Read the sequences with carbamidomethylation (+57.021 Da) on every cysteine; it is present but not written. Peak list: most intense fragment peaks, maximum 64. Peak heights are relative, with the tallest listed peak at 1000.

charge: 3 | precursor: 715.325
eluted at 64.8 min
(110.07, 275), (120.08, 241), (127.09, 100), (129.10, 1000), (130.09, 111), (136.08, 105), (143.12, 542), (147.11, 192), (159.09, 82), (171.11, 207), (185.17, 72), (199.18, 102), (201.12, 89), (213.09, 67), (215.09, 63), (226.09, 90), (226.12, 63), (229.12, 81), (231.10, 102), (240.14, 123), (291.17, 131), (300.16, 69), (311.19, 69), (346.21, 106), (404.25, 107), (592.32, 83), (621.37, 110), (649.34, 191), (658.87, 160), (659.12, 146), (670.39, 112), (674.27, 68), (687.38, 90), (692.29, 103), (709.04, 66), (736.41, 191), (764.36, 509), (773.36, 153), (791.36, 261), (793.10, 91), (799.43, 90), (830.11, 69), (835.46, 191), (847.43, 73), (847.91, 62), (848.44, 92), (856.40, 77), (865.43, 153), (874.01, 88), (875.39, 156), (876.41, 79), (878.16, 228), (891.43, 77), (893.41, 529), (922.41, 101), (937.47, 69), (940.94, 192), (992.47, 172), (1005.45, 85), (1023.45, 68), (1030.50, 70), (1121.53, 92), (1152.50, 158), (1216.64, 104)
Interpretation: EKGDDFVMTEVEN(+0.98)GGMLGSK 0.99
Modifications: deamidation on N13
Formula: C89H142N22O35S2
Calculated monoisotopic mass: 2142.9449 Da
Bonds covered: 12 of 19
Protein match: Pyruvate kinase (PKM, A0ABM5EXZ5)
Position in protein: 225-244
Species: Pogona vitticeps
Neutral mass: 2142.953 Da
Assigned peaks: 147.11 y1 +K; 291.17 y3 +GS; 404.25 y4 +L; 592.32 y6 +GM; 649.34 y7 +G; 764.36 y8 +N(+0.98); 893.41 y9 +E; 992.47 y10 +V; 1121.53 y11 +E; 692.29 b6; 791.36 b7 +V; 922.41 b8 +M; 1023.45 b9 +T; 1152.50 b10 +E; 129.10 y1-H2O; 130.09 y1-NH3; 875.39 y9-H2O; 240.14 b2-H2O; 674.27 b6-H2O; 773.36 b7-H2O; 1005.45 b9-H2O; 120.08 imm F

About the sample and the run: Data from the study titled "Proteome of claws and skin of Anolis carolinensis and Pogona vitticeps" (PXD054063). Species in the dataset: Anolis carolinensis and Pogona vitticeps. The sample: material: back skin. Enzymatic digestion was performed using trypsin. Spectra were recorded on Orbitrap Exploris 480 using HCD fragmentation.